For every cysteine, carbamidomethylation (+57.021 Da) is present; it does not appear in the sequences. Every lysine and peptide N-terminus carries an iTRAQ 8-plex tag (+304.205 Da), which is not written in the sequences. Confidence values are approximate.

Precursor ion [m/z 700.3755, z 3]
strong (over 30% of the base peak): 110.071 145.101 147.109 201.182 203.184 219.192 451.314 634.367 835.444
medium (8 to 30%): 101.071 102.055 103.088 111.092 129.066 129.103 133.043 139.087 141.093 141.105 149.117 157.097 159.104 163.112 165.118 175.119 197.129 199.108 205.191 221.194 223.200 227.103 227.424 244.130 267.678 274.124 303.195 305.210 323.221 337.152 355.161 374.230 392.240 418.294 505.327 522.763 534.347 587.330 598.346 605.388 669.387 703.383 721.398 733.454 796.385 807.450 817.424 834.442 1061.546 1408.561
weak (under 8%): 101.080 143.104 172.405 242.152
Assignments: y_1 = 451.314, y_2 = 598.346, y_3 = 669.387, b_1 = 392.240, b_2 = 505.327, b_3 = 634.367, b_4 = 721.398, b_5 = 835.444, b_7 = 1061.546, y_2-CH4SO = 534.347, y_3-CH4SO = 605.388, b_4-H2O = 703.383, b_5-H2O = 817.424, a_5 = 807.450, internal PEQ = 355.161, imm. Q = 101.071, imm. E = 102.055, cleaved tag = 305.210
Top candidate: SLESNPEQLQAM[+15.9949]K, probability 99%
Formula: C75[13C]14H151N23[15N]2O30S
Mass error: -6.8 ppm
Order not fixed by the main ion series: P6-E7, Q8-Q10

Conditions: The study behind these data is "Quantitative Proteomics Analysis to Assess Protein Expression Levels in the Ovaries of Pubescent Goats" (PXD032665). Derived from Capra hircus. Recorded for this sample: strain: Anhui white goat; material: ovary; itraq mix: prepubertal and pubertal ovaries. The protease here was trypsin. Instrument = Q Exactive HF.